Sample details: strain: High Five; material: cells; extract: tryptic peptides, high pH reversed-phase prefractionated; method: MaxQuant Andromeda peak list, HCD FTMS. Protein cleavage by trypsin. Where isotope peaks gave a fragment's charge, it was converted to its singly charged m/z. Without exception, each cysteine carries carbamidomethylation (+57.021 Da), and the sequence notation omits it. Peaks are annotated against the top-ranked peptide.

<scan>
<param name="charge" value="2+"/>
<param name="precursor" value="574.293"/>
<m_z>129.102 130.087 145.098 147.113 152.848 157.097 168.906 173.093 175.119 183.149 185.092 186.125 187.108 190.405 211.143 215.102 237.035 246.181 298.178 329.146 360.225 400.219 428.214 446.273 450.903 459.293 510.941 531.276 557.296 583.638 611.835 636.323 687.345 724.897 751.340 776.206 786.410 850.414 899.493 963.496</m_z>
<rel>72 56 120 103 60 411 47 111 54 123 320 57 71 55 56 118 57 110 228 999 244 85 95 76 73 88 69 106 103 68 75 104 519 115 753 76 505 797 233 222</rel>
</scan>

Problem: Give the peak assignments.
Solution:
175.119  y1 +R
636.323  y5
751.340  y6 +D
850.414  y7 +V
963.496  y8 +I
185.092  b2 +SP
298.178  b3 +I
687.345  y6-CH4SO
786.410  y7-CH4SO
899.493  y8-CH4SO
157.097  a2
329.146  int VDN

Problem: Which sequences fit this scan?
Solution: SPIVDNIM(ox)SR
Estimated probability: 0.99

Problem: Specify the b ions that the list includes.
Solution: b2 and b3.